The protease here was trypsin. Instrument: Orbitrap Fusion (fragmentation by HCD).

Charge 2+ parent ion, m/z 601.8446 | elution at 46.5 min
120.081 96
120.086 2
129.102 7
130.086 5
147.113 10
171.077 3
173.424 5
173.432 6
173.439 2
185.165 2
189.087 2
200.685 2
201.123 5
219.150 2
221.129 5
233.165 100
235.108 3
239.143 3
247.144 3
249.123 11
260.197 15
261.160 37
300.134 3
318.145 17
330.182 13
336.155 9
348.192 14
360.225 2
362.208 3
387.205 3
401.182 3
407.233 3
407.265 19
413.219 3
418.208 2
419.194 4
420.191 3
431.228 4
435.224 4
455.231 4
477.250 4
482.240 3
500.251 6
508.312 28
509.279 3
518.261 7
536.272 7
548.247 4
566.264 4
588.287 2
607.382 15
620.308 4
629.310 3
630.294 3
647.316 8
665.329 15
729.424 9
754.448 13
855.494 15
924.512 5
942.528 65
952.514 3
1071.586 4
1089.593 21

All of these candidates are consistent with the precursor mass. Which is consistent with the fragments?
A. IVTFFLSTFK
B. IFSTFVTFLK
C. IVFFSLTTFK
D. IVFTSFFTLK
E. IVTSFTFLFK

Option B: IFSTFVTFLK. Matched b and y ions stand at 2 for A, 11 for B, 3 for C, 5 for D and 3 for E.

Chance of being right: 99%
Peak labels:
120.081: imm F
129.102: y1-18
130.086: y1-17
147.113: y1
171.077: int(ST-18)
189.087: int(ST)
201.123: int(VT)
219.150: int(FV-28)
221.129: int(TF-28)
233.165: a2
235.108: int(FS)
247.144: int(FV)
249.123: int(TF)
260.197: y2
261.160: b2
318.145: int(FST-18)
330.182: b3-18
336.155: int(FST)
348.192: b3
362.208: int(TFL)
407.265: y3
431.228: b4-18
435.224: int(STFV)
508.312: y4
607.382: y5
754.448: y6
855.494: y7
924.512: y8-18
942.528: y8
1071.586: y9-18
1089.593: y9